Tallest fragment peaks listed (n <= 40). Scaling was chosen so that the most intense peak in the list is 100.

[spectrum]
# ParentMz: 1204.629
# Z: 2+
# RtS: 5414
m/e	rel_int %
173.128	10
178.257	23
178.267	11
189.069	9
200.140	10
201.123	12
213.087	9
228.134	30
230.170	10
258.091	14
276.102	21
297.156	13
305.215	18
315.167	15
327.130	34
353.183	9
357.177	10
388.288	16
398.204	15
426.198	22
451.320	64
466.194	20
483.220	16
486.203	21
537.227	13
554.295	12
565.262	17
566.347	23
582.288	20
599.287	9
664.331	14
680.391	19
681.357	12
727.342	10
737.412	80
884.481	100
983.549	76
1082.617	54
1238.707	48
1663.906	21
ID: GMSLNLEPDNVGVVVFGNDK(+304.21)
Estimated confidence: 0.99
Not ruled out: n/a
Formula: C99[13C]7H171N25[15N]2O34S
Theoretical neutral mass: 2407.2378 Da
Matched intensity: 82%
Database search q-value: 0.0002
Protein match: ATP synthase F(1) complex subunit alpha, mitochondrial (Atp5f1a, Q03265)
Protein positions: 104-123
Organism: Mus musculus
Fragment annotation: 884.481 y5, 737.412 y4, 983.549 y6, 451.320 y1, 1082.617 y7, 1238.707 y9, 327.130 internal-PDN, 228.134 internal-LN, 566.347 y2, 426.198 internal-PDNV, 276.102 b3, 486.203 b5-NH3, 1663.906 y13, 582.288 internal-PDNVGV, 680.391 y3, 305.215 tag ion, 483.220 internal-PDNVG, 315.167 internal-SLN, 258.091 b3-H2O, 297.156 internal-SLN-H2O, 201.123 internal-SL, 173.128 internal-SL-CO, 200.140 internal-LN-CO, 357.177 internal-NLE, 727.342 b7-H2O, 213.087 internal-PD, 189.069 b2, 599.287 b6-NH3

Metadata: The biological material was derived from Mus musculus. Protein digestion was performed with trypsin. Acquisition: HCD on Orbitrap Fusion Lumos.